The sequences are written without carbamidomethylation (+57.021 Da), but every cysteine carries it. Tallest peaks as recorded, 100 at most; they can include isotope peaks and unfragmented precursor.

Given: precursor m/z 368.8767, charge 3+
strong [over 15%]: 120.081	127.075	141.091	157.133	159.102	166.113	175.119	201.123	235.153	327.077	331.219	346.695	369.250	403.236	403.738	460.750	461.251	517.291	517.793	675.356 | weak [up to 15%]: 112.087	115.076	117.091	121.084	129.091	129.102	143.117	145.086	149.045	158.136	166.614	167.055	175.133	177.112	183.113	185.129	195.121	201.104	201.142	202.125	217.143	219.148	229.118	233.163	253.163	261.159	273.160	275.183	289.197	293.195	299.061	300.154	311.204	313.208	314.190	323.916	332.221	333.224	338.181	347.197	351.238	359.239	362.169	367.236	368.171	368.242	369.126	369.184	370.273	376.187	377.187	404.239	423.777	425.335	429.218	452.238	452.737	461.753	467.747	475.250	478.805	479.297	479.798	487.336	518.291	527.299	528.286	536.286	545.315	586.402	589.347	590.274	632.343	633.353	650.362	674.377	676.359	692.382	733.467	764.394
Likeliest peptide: ALDIFVDRR, probability 99%
Chemical formula: C49H81N15O14
Mass error: -0.4 ppm
Explained intensity: 66%
Measured neutral mass: 1103.608 Da
Residues the ladder does not order: V6-D7
Fragment ions: 112.09 is Imm-R-NH3 | 120.08 is Imm-F | 121.08 is Imm-F isotope | 157.13 is a2+ | 158.14 is a2+ isotope | 166.11 is y2++ | 166.61 is y2++ isotope | 175.12 is y1+ | 185.13 is b2+ | 201.12 is LD-CO internal | 202.13 is LD-CO internal isotope | 229.12 is LD internal | 233.16 is IF-CO internal | 261.16 is IF internal | 273.16 is y4++ | 300.15 is b3+ | 313.21 is y2-H2O+ | 314.19 is y2-NH3+ | 331.22 is y2+ | 332.22 is y2+ isotope | 333.22 is y2+ 2nd isotope | 338.18 is y5-NH3++ | 346.70 is y5++ | 347.20 is y5++ isotope | 362.17 is FVD internal | 376.19 is DIF internal | 377.19 is DIF internal isotope | 403.24 is y6++ | 403.74 is y6++ isotope | 404.24 is y6++ 2nd isotope | 429.22 is y3-NH3+ | 452.24 is y7-NH3++ | 452.74 is y7-NH3++ isotope | 460.75 is y7++ | 461.25 is y7++ isotope | 461.75 is y7++ 2nd isotope | 475.25 is DIFV internal | 517.29 is y8++ | 517.79 is y8++ isotope | 518.29 is y8++ 2nd isotope | 527.30 is y4-H2O+ | 528.29 is y4-NH3+ | 545.32 is y4+ | 674.38 is y5-H2O+ | 675.36 is y5-NH3+ | 676.36 is y5-NH3+ isotope | 692.38 is y5+

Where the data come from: Biological source: Homo sapiens. MS2 fragmentation method: HCD.